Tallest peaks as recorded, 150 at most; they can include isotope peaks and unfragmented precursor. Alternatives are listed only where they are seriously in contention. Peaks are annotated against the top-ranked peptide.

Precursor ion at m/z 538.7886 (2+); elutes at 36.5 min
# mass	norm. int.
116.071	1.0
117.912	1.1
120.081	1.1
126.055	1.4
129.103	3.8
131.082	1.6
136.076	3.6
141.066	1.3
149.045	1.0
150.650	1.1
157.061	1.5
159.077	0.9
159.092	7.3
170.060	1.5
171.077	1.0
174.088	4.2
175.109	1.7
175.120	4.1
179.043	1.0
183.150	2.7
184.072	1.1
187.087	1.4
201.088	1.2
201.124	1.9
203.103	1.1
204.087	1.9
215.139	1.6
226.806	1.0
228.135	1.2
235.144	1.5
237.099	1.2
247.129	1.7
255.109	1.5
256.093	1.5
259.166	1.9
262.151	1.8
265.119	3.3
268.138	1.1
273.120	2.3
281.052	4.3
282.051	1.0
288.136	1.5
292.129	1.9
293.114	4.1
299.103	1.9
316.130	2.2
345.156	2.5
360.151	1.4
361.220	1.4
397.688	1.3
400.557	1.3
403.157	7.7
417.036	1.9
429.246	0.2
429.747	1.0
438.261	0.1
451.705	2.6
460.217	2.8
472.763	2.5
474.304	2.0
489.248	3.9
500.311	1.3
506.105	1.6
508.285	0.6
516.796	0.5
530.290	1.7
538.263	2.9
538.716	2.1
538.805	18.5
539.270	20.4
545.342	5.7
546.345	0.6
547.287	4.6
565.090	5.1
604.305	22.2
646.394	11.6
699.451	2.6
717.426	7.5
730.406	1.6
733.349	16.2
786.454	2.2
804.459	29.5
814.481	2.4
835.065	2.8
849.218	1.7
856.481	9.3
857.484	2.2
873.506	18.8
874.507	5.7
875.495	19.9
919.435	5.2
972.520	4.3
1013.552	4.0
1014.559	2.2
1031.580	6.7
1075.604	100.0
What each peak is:
  175.120 y1 +R
  262.151 y2 +S
  361.220 y3 +V
  474.304 y4 +L
  545.342 y5 +A
  646.394 y6 +T
  717.426 y7 +A
  804.459 y8 +S
  875.495 y9 +A
  273.120 b3 +NSA
  360.151 b4 +S
  786.454 y8-H2O
  429.246 y9-H2O(2+)
  472.763 y10-H2O(2+)
  184.072 b2-H2O
  255.109 b3-H2O
  256.093 b3-NH3
  174.088 a2
  546.345 y5 M+1
Interpretation: NSASATALVSR
Posterior probability: 99%
Modifications: none
Calculated monoisotopic mass: 1075.5622 Da
Mass error: +0.4 ppm
Matched intensity: 22%
Protein: Transcriptional repressor p66-alpha (GATAD2A, Q86YP4)
Order not shown by the fragments: N1-S2

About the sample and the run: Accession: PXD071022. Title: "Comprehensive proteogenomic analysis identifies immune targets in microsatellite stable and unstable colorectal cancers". The sample was sourced from Homo sapiens. Sample conditions: material: primary tumor tissue (colon); clinical group: colorectal adenocarcinoma; extract: HLA class I peptides (W6/32 immunoprecipitation). The peptides went into the measurement without being digested by a protease. Instrument for these spectra: Orbitrap Ascend.